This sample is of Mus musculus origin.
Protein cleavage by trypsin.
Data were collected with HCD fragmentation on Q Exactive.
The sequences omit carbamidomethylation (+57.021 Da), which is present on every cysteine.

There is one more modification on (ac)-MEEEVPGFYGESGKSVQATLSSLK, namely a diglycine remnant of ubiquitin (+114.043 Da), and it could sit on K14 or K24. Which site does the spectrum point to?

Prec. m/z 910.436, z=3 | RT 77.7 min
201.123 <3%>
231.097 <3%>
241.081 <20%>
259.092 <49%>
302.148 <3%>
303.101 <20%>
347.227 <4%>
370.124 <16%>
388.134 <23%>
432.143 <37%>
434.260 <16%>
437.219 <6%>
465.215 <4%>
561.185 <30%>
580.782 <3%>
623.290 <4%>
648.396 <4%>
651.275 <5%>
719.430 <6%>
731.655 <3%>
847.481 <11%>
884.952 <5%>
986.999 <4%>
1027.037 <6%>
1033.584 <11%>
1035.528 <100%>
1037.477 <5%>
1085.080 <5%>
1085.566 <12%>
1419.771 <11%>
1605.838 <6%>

Site: K14. Peptide: (ac)-MEEEVPGFYGESGK(gg)SVQATLSSLK. y4 at 434.260, y8 at 847.481 and y10 at 1033.584 can be explained by K14 but not by K24.

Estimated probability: 0.99
Marked peaks: y19^2 1035.528; internal EE 259.092; b3 432.143; b4 561.185; internal EEE 388.134; b2 303.101; internal EE-H2O 241.081; internal EEE-H2O 370.124; y4 434.260; y10 1033.584; y8 847.481; y13 1419.771; y7 719.430; y15 1605.838; y16^2 884.952; internal PGFYGE 651.275; y18^2 986.999; y3 347.227; y6 648.396; internal PGFY 465.215; internal EE-CO 231.097; internal PGF 302.148; internal LS 201.123